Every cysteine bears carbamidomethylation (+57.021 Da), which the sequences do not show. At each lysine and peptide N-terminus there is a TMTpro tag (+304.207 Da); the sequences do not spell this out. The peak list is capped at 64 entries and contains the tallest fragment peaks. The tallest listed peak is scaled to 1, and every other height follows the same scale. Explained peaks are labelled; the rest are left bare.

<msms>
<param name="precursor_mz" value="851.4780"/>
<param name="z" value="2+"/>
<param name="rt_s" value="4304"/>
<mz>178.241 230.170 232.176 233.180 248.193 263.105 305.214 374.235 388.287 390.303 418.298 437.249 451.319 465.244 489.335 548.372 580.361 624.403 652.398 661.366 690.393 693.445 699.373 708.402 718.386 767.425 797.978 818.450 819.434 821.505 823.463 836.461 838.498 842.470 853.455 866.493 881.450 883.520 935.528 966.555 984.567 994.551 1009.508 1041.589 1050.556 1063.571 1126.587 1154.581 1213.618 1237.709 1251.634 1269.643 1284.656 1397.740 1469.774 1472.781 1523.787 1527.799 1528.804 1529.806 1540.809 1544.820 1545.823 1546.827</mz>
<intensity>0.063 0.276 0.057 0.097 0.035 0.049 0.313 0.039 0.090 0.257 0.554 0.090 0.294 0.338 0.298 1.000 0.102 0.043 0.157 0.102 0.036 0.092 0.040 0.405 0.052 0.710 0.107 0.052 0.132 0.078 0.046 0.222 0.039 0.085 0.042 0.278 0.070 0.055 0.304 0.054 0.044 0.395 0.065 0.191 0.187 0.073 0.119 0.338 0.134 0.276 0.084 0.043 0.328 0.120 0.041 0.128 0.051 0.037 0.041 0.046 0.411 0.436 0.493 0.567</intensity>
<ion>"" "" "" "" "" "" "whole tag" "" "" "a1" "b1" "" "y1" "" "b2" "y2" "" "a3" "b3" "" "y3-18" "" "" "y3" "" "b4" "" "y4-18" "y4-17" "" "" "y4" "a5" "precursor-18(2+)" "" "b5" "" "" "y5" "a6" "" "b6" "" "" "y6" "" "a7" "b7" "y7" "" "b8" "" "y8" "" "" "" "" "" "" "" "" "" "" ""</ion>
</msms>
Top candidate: IAYDVQCPK
Probability correct: 0.99
Alternative assignments: n/a
Modified residues: only the fixed ones
Mass error: -0.1 ppm
Intensity explained: 58%
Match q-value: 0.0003
Source protein: Calcium uniporter regulatory subunit MCUb, mitochondrial (MCUB, Q9NWR8)
Protein positions: 141-149
Species: Homo sapiens

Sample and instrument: The sample derives from Homo sapiens. The study asks how threonine and the tRNA t6A-modifying enzyme YRDC support elevated translation in glioblastoma stem cells. Proteomes of patient-derived glioblastoma stem cells grown in control or threonine-altered medium were compared using multiplexed TMTpro labelling. Proteolytic enzyme: trypsin. Data were collected with HCD fragmentation on Orbitrap Fusion Lumos.